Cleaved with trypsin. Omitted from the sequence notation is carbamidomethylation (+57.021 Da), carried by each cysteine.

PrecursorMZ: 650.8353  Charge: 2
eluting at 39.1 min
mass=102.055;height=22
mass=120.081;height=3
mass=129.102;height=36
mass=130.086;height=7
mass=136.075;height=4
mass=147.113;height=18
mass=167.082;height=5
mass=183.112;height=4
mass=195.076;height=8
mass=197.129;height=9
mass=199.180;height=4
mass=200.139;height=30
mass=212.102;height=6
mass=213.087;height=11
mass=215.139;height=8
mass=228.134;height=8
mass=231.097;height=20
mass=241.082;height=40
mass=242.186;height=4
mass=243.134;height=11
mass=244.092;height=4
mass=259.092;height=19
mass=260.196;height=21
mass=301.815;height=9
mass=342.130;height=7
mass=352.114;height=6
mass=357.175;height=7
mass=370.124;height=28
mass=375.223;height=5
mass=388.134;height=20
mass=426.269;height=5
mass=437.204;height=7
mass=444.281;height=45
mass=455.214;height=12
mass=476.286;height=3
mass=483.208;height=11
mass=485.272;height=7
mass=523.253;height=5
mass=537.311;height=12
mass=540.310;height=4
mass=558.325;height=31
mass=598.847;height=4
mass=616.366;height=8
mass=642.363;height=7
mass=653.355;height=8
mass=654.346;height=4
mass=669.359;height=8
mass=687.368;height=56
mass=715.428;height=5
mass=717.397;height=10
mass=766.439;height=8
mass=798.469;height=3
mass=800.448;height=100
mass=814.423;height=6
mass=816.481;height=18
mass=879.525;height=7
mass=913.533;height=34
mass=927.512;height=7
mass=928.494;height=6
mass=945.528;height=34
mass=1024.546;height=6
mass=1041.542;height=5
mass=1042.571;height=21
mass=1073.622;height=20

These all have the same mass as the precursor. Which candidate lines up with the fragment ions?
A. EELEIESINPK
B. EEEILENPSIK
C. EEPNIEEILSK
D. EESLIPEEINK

Best fit: B
The number of matched b and y ions is 6 for A, 10 for B, 4 for C and 3 for D.

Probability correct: 99%
Fragment annotation: 147.113 y1, 260.196 y2, 444.281 y4, 558.325 y5, 687.368 y6, 800.448 y7, 913.533 y8, 1042.571 y9, 259.092 b2, 388.134 b3, 129.102 y1-H2O, 130.086 y1-NH3, 242.186 y2-H2O, 426.269 y4-H2O, 540.310 y5-H2O, 669.359 y6-H2O, 241.082 b2-H2O, 370.124 b3-H2O, 483.208 b4-H2O, 102.055 a1, 231.097 a2, 212.102 internal-NP, 215.139 internal-EI-CO, 243.134 internal-EI, 244.092 internal-EN, 357.175 internal-LEN
Further peaks fit a co-eluting peptide: NLKETVLQDLK, charge 2, m/z 650.88; its peaks: 228.134 b2, 375.223 y3, 485.272 b4, 616.366 y5, 798.469 b7, 816.481 y7, 945.528 y8, 1073.622 y9